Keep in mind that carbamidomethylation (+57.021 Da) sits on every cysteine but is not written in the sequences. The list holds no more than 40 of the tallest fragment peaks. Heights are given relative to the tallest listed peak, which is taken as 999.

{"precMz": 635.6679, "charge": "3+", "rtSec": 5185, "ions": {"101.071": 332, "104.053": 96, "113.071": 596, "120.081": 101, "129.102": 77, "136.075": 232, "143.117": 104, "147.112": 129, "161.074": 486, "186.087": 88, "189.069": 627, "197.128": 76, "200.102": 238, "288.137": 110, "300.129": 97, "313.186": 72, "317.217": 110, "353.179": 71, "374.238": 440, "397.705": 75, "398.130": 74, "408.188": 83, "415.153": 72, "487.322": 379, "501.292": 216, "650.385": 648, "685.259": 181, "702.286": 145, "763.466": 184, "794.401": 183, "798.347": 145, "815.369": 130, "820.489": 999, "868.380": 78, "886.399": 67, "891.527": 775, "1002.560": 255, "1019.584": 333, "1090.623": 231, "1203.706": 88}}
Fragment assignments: 147.11 y1 +K | 317.22 y3 +GL | 374.24 y4 +G | 487.32 y5 +L | 650.39 y6 +Y | 763.47 y7 +L | 820.49 y8 +G | 891.53 y9 +A | 1019.58 y10 +Q | 1090.62 y11 +A | 1203.71 y12 +L | 189.07 b2 +GM | 288.14 b3 +V | 702.29 b7 | 815.37 b8 +L | 886.40 b9 +A | 129.10 y1-H2O | 1002.56 y10-NH3 | 685.26 b7-NH3 | 798.35 b8-NH3 | 161.07 a2 | 186.09 internal-GQ | 200.10 internal-AQ | 300.13 internal-NGQ | 313.19 internal-QLA | 415.15 internal-DNGQ | 101.07 imm(Q) | 104.05 imm(M) | 136.08 imm(Y)
First choice: GMVDNGQLAQAGLYLGGLK
Certainty: very high
Calculated mass: 1903.9826 Da; Precursor mass error: -0.4 ppm; Bond coverage: 13 of 18; From protein: Profilin (AXG93_2139s1040, A0A176WLP3); Residues: 54-72; Protein's organism: Marchantia polymorpha; Observed mass: 1903.982 Da; Order taken from the database: G1-M2, D4-Q7, G17-L18

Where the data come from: The sample comes from Marchantia polymorpha. The study compares Marchantia polymorpha knock-down mutants of the FERONIA homolog (Mpfer-1) and the MARIS homolog (Mpmri-1) with wild-type Tak-1 and Tak-2 by transcriptomics and proteomics. It asks how these cell wall integrity components regulate defense and abscisic acid responses. The sample: run type: fraction series; material: thallus with rhizoids; pooled conditions: Tak-1, Tak-2, Mpfer-1, Mpmri-1; extract: strong cation exchange fractionation; fraction: SCX fraction 7. The protease used was trypsin. The measurements used Q Exactive Plus as the mass spectrometer and HCD for fragmentation.